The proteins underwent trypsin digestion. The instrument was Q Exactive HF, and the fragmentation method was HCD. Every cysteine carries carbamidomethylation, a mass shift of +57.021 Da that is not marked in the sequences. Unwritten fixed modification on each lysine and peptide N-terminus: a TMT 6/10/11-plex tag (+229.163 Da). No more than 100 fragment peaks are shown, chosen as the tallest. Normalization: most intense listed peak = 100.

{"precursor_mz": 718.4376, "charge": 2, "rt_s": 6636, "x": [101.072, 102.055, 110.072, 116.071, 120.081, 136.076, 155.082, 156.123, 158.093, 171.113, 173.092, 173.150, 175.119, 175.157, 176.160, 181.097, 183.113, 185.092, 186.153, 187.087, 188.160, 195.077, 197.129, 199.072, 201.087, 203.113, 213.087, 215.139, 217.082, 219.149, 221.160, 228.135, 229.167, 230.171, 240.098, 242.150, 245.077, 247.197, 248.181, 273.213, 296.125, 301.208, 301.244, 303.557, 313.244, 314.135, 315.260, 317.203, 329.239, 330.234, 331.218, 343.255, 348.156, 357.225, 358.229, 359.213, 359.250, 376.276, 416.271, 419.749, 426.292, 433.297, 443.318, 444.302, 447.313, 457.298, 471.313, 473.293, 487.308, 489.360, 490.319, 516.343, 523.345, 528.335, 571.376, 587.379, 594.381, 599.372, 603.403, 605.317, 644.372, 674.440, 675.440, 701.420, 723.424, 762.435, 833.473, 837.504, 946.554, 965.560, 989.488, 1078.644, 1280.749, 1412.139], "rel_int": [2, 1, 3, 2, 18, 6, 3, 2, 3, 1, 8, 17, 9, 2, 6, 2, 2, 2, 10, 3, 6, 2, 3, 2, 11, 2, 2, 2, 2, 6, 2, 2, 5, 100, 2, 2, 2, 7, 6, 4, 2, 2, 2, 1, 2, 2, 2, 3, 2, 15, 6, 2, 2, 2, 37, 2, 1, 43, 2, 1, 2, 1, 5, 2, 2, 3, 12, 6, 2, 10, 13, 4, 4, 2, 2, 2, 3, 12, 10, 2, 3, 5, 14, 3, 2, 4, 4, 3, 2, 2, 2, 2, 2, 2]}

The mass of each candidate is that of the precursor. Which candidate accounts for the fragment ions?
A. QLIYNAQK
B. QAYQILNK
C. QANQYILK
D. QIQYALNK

D, i.e. QIQYALNK.

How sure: 0.99
Peak labels:
y(1): 376.276
y(2): 490.319
y(3): 603.403
y(4): 674.440
y(5): 837.504
y(6): 965.560
y(7): 1078.644
b(1): 358.229
b(2): 471.313
b(3): 599.372
b(4): 762.435
b(5): 833.473
b(6): 946.554
y(1)-17: 359.250
y(2)-17: 473.293
a(1): 330.234
a(2): 443.318
a(3): 571.376
imm Q: 101.072
imm Y: 136.076
intact tag: 230.171